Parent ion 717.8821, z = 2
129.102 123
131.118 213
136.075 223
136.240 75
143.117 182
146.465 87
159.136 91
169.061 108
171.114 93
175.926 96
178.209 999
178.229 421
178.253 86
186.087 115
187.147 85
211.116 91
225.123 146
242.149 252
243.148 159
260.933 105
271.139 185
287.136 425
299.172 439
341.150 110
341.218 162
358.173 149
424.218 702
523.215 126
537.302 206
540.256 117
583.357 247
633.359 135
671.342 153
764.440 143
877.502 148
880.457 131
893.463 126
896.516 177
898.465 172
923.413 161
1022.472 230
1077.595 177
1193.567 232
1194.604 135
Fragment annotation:
- immonium Y, 136.075
- int(QAA), 271.139
- b3, 287.136
- b4-NH3, 341.150
- int(LGGL), 341.218
- b4, 358.173
- y2, 424.218
- y3, 537.302
- y4-NH3, 633.359
- b7, 671.342
- y6, 764.440
- y7, 877.502
- b10-H2O, 880.457
- b10, 898.465
- y9, 1077.595
Interpretation: TGQAAELGGLLK[GG]Y
Match confidence: 0.99
Lower-ranked matches: none close
Modifications: a diglycine remnant of ubiquitin on K12
Chemical formula: C63H103N17O21
Calculated mass: 1433.7514 Da
Intensity explained: 37%
Protein: 26S proteasome non-ATPase regulatory subunit 11 (PSMD11, O00231)
Position in protein: 60-72
Observed mass: 1433.750 Da
Peptide ends: one end was not made by the enzyme

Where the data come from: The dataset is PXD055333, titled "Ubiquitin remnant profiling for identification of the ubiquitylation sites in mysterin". Organism of origin: Homo sapiens. Experimental condition: strain: HEK293T; material: cells; genotype: mysterin RING finger mutant (H4014N) overexpression; extract: K-ε-GG ubiquitin remnant peptide enrichment. Digestion was done with trypsin. Spectra were acquired by HCD fragmentation; the instrument was Orbitrap Fusion Lumos.